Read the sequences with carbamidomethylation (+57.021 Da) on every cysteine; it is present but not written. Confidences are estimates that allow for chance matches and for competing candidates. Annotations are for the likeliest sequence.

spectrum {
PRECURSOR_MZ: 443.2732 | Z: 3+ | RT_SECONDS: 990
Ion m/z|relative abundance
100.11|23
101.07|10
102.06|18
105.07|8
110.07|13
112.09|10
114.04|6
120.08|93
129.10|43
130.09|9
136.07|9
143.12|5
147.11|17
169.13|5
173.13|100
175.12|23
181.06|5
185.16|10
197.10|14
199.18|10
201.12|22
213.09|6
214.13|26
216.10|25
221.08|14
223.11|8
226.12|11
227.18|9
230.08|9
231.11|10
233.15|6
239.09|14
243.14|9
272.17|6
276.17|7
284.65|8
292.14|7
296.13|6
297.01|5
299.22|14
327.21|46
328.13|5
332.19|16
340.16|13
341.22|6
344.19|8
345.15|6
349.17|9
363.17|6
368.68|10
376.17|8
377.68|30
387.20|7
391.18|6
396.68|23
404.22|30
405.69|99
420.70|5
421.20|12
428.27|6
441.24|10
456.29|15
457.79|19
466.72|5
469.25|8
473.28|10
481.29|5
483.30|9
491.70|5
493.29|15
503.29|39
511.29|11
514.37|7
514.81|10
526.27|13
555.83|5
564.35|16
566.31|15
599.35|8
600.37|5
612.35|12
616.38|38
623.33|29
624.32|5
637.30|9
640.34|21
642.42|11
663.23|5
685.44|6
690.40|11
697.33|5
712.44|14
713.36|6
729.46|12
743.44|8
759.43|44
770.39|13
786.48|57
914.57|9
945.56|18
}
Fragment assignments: 175.12: y1+, 276.17: y2+, 404.22: y3+, 503.29: y4+, 616.38: y5+, 729.46: y6+, 786.48: y7+, 914.57: y8+, 457.79: y8++, 514.81: y9++, 564.35: y10++, 201.12: b2+, 599.35: b6+, 712.44: b7+, 387.20: y3-NH3+, 243.14: y4-H2O++, 555.83: y10-NH3++, 173.13: a2+, 341.22: internal LVQ, 101.07: Imm-Q, 112.09: Imm-R-NH3
Proposed peptide: SLVNKGILVQTR
Confidence: almost certain, 99%
Close rivals: none close
Share of listed intensity explained: 29%; Organism: Homo sapiens; Precursor neutral mass: 1326.798 Da; Stretches of unproven order: S1-L2

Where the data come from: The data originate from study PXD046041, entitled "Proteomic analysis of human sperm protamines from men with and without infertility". This sample is of Homo sapiens origin. Experimental condition: material: sperm; extract: acid-extracted protamines, gel bands of protamine 1 and 2. Cleavage enzyme: trypsin. The mass spectrometer was Orbitrap Fusion Lumos.